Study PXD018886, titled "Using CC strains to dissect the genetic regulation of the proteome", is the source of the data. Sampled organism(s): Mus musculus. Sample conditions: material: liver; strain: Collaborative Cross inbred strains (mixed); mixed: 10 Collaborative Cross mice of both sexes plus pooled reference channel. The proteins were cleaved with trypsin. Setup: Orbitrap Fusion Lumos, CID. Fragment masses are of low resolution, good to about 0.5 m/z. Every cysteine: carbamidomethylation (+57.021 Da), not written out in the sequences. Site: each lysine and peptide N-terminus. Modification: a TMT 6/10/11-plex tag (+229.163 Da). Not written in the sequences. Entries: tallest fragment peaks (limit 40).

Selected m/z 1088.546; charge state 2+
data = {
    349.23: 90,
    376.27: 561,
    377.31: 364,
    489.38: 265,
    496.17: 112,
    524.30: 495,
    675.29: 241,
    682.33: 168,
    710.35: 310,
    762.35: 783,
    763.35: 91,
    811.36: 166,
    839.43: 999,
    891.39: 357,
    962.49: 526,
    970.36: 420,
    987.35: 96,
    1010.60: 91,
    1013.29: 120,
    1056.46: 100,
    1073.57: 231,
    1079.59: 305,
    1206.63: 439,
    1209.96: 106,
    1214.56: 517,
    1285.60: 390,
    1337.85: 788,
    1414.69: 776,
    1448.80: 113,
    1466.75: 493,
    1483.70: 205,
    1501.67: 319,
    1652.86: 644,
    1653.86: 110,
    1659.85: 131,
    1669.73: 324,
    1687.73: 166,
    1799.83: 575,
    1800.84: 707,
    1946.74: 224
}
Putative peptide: FFWEMDEAESWIK
Probability: 0.99
Modifications: only the fixed ones | Elemental formula: C98[13C]8H148N18[15N]2O27S | Explained intensity: 91% | Bonds covered: 11 of 12 | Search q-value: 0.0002 | Protein match: Spectrin beta chain, erythrocytic (Sptb, P15508) | Residues: 634-646 | Taxon: Mus musculus | Order taken from the database: D6-E7
Matched peaks:
* 349.23 = a1
* 376.27 = y1
* 489.38 = y2
* 496.17 = a2
* 524.30 = b2
* 675.29 = y3
* 682.33 = a3
* 710.35 = b3
* 762.35 = y4
* 763.35 = y4+i
* 811.36 = a4
* 839.43 = b4
* 891.39 = y5
* 962.49 = y6
* 970.36 = b5
* 1073.57 = y7-H2O
* 1079.59 = p-H2O^2
* 1206.63 = y8
* 1214.56 = b7
* 1285.60 = b8
* 1337.85 = y9
* 1414.69 = b9
* 1448.80 = y10-H2O
* 1466.75 = y10
* 1483.70 = b10-H2O
* 1501.67 = b10
* 1652.86 = y11
* 1653.86 = y11+i
* 1669.73 = b11-H2O
* 1687.73 = b11
* 1799.83 = y12
* 1800.84 = b12